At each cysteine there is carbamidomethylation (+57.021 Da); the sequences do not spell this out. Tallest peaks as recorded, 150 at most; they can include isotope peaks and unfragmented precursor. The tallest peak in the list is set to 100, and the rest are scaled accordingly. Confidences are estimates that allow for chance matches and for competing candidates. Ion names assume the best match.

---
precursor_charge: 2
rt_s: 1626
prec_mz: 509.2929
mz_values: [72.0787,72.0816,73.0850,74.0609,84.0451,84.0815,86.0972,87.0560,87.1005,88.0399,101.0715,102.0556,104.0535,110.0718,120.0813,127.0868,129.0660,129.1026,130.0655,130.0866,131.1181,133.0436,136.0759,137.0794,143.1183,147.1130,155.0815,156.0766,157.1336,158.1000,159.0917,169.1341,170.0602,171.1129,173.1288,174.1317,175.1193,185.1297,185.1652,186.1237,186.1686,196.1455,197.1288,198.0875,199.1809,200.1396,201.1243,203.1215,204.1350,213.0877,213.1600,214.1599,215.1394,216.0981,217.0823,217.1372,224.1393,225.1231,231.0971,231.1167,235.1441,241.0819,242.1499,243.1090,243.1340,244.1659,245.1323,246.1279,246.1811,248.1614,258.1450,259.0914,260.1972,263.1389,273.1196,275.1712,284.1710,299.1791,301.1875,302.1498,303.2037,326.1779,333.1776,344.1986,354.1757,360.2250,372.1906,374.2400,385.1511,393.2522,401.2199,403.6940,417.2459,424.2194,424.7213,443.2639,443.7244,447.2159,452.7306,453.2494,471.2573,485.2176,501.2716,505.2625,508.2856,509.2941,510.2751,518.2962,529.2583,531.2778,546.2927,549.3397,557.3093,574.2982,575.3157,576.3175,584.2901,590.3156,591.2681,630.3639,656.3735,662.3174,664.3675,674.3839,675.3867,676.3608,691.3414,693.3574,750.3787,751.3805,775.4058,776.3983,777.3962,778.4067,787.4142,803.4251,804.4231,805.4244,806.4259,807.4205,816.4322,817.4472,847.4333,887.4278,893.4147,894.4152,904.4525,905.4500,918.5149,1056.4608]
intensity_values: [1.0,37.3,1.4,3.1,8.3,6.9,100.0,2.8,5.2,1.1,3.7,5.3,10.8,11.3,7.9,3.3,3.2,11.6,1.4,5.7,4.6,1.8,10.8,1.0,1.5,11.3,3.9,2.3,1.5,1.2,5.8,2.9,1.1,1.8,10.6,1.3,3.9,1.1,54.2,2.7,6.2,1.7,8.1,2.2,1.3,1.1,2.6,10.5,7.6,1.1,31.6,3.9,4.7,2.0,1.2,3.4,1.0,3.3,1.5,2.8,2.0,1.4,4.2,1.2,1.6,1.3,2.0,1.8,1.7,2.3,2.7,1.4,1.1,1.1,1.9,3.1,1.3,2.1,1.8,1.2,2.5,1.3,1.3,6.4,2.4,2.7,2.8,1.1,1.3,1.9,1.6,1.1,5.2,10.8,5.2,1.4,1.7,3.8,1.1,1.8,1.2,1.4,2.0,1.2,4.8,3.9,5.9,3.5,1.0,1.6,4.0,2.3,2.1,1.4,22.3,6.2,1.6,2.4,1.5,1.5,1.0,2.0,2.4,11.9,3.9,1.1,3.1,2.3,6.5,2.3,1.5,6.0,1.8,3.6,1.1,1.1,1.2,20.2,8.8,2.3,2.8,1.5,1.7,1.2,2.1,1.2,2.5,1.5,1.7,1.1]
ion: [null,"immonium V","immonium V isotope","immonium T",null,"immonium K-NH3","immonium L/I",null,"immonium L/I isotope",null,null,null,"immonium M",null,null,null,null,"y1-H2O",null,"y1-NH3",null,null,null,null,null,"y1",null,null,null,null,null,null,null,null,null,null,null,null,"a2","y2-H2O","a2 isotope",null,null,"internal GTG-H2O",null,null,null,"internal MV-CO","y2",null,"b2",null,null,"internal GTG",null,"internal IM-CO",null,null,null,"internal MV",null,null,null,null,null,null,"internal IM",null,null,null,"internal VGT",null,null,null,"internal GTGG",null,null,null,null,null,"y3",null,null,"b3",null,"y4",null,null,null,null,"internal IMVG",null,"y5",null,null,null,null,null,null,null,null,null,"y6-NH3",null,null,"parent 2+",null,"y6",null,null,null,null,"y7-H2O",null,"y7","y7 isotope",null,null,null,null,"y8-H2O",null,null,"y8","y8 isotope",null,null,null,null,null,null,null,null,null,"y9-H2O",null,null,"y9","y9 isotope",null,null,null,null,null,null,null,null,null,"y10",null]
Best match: VIMVGTGGVGK (prob. 99%)
Calculated mass: 1016.5689 Da; Precursor error: +2.4 ppm; Explained intensity: 60%; Cleavages seen: 10 of 10; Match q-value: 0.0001; Measured neutral mass: 1016.571 Da; Order not shown by the fragments: none

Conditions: Proteins were digested with trypsin. MS/MS fragmentation: HCD.